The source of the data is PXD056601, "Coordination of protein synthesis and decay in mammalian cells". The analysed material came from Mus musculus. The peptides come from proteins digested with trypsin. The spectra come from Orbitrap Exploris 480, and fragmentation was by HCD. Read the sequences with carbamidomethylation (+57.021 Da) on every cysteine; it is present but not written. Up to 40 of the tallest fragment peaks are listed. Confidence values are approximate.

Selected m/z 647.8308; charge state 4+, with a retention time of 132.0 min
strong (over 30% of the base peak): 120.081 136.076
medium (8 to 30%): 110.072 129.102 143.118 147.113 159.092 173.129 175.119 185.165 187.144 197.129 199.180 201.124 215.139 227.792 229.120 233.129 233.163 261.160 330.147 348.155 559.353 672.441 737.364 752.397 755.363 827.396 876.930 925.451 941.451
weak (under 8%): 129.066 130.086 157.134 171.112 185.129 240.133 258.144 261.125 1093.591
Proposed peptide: FLGLLYEVEENIDKAVECYKR
Estimated confidence: 90%
Matched intensity: 49%; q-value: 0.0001; Species: Mus musculus; Precursor neutral mass: 2587.294 Da; Order taken from the database: F1-L2, G3-Y6, E9-K14, A15-K20
Explained peaks:
- y1, 175.12
- y7, 925.45
- y13^2+, 827.40
- y14^2+, 876.93
- y15^2+, 941.45
- b2, 261.16
- a2, 233.16
- internal LG-CO, 143.12
- internal LG, 171.11
- internal EV-CO, 201.12
- internal EV, 229.12
- Imm-F, 120.08
- Imm-Y, 136.08